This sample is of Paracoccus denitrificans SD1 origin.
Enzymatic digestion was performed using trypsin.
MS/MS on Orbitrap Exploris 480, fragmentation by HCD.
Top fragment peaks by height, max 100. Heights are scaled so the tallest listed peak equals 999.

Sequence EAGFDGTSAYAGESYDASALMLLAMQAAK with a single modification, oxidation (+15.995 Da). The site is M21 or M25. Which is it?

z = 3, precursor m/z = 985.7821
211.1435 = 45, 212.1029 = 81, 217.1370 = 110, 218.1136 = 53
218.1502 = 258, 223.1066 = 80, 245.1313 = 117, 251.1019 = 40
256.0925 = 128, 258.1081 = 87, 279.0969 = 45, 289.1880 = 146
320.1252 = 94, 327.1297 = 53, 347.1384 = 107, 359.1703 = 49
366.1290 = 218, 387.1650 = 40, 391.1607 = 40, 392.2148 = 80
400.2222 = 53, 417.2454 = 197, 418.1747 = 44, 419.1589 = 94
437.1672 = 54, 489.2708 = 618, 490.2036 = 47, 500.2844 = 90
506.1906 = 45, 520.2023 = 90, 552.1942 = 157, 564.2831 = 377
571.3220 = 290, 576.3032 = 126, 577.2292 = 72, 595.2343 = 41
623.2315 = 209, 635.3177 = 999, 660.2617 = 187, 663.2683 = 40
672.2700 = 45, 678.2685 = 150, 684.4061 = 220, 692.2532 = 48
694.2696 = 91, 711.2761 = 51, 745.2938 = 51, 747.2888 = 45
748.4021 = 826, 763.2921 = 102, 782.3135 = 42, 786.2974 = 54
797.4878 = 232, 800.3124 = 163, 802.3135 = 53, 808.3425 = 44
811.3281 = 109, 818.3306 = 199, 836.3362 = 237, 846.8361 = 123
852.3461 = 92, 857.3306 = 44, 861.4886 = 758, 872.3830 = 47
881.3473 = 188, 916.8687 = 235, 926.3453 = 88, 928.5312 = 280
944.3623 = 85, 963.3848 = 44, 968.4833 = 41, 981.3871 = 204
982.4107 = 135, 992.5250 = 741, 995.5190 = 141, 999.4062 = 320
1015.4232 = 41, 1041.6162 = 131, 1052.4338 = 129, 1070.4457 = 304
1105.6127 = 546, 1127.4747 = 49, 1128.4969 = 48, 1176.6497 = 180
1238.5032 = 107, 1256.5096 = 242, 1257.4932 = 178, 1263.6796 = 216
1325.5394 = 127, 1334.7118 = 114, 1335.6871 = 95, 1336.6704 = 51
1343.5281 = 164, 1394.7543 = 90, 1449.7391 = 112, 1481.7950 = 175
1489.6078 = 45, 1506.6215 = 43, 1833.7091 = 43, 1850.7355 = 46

Result: site M25, EAGFDGTSAYAGESYDASALMLLAM(+15.99)QAAK. Compatible with y6 at 635.3177, y7 at 748.4021 and y8 at 861.4886: M25. Not compatible: M21.

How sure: 99%
Annotation: 217.1370 (LM-CO internal) | 218.1502 (y2) | 223.1066 (SY-CO internal) | 245.1313 (LM internal) | 251.1019 (SY internal) | 258.1081 (b3) | 279.0969 (YD internal) | 289.1880 (y3) | 320.1252 (GFD internal) | 347.1384 (AM(+15.99)Q internal) | 366.1290 (SYD internal) | 387.1650 (b4-H2O) | 391.1607 (AGFD internal) | 400.2222 (y4-NH3) | 417.2454 (y4) | 418.1747 (AM(+15.99)QA internal) | 437.1672 (GESY internal) | 500.2844 (y5-CH4SO) | 520.2023 (b5) | 564.2831 (y5) | 571.3220 (y6-CH4SO) | 577.2292 (b6) | 635.3177 (y6) | 660.2617 (b7-H2O) | 678.2685 (b7) | 684.4061 (y7-CH4SO) | 747.2888 (b8-H2O) | 748.4021 (y7) | 797.4878 (y8-CH4SO) | 808.3425 (a9) | 818.3306 (b9-H2O) | 836.3362 (b9) | 861.4886 (y8) | 928.5312 (y9-CH4SO) | 981.3871 (b10-H2O) | 992.5250 (y9) | 999.4062 (b10) | 1041.6162 (y10-CH4SO) | 1052.4338 (b11-H2O) | 1070.4457 (b11) | 1105.6127 (y10) | 1127.4747 (b12) | 1176.6497 (y11) | 1238.5032 (b13-H2O) | 1256.5096 (b13) | 1263.6796 (y12) | 1325.5394 (b14-H2O) | 1334.7118 (y13) | 1343.5281 (b14) | 1449.7391 (y14) | 1506.6215 (b15) | 1850.7355 (b19)